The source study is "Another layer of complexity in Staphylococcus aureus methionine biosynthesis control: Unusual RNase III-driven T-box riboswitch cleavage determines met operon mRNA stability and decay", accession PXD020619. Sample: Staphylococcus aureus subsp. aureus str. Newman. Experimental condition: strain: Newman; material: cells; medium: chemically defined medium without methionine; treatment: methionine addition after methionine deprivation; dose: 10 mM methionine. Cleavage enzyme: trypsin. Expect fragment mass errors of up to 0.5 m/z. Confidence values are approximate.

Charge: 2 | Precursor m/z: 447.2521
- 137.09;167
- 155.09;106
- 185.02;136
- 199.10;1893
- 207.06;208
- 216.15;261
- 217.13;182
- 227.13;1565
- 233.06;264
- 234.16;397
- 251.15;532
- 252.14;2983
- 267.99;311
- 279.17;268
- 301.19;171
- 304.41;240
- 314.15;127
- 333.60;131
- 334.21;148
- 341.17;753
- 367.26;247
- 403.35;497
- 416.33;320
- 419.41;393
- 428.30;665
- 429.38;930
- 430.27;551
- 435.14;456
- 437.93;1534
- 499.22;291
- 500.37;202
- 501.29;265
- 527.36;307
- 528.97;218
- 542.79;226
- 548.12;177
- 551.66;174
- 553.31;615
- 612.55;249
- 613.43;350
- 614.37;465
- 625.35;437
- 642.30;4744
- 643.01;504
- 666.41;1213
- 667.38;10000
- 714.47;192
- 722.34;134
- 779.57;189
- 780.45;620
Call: IINWDPK[+8.0142]
Confidence: very strong, 99%
Lower-ranked matches: none found
Mods: a heavy SILAC label on K7
Backbone bonds with an ion: 6 of 6
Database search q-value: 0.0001
Species: Staphylococcus aureus
Measured neutral mass: 892.490 Da
Peak identities: 667.38 is y5, 642.30 is b5, 252.14 is y2, 199.10 is a2, 227.13 is b2, 437.93 is prec-H2O++, 341.17 is b3, 780.45 is y6, 553.31 is y4, 614.37 is a5, 625.35 is b5-NH3, 234.16 is y2-H2O, 527.36 is b4, 367.26 is y3, 155.09 is y1